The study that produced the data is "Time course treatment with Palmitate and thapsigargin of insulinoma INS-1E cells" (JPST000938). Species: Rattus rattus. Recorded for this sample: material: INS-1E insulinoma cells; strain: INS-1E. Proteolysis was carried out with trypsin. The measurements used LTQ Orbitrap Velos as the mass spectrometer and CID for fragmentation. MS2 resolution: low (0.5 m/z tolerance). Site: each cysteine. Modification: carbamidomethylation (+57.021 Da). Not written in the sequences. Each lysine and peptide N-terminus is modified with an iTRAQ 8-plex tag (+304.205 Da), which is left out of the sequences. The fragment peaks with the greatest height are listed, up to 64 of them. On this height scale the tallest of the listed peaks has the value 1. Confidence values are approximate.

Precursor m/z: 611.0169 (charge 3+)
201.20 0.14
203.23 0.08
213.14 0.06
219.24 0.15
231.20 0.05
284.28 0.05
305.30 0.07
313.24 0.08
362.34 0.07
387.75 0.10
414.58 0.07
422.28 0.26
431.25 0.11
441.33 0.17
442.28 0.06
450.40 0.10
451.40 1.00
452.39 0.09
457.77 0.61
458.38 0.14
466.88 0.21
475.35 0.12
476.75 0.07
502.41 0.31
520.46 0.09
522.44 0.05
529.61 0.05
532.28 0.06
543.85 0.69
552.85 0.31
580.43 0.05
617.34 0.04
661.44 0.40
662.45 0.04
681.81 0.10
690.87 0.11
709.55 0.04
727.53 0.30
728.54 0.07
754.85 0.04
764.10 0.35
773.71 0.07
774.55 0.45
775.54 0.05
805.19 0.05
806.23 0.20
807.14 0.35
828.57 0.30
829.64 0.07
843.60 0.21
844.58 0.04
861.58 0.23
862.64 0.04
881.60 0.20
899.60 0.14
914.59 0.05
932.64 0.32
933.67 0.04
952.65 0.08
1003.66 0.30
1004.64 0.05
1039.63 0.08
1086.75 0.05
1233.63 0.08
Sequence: GLGEISAATEFK
Conf.: 99%
Elemental formula: C68[13C]14H135N19[15N]2O25
Calculated monoisotopic mass: 1830.0348 Da
Matched intensity: 76%
Protein match: Neural cell adhesion molecule 1 (Ncam1, P13596)
Residues: 594-605
Order not shown by the fragments: none
Explained peaks: 362.34 b1+; 422.28 b6-H2O++; 431.25 b6++; 450.40 y5++; 451.40 y1+; 452.39 y1+ isotope; 457.77 b7-H2O++; 466.88 b7++; 475.35 b2+; 502.41 b8++; 520.46 y7-H2O++; 529.61 y7++; 532.28 b3+; 543.85 b9-H2O++; 552.85 b9++; 580.43 y2-H2O+; 617.34 b10++; 661.44 b4+; 662.45 b4+ isotope; 690.87 b11++; 709.55 y3-H2O+; 727.53 y3+; 728.54 y3+ isotope; 774.55 b5+; 775.54 b5+ isotope; 828.57 y4+; 829.64 y4+ isotope; 843.60 b6-H2O+; 844.58 b6-H2O+ isotope; 861.58 b6+; 862.64 b6+ isotope; 881.60 y5-H2O+; 899.60 y5+; 914.59 b7-H2O+; 932.64 b7+; 933.67 b7+ isotope; 952.65 y6-H2O+; 1003.66 b8+; 1004.64 b8+ isotope; 1039.63 y7-H2O+; 1086.75 b9-H2O+; 1233.63 b10+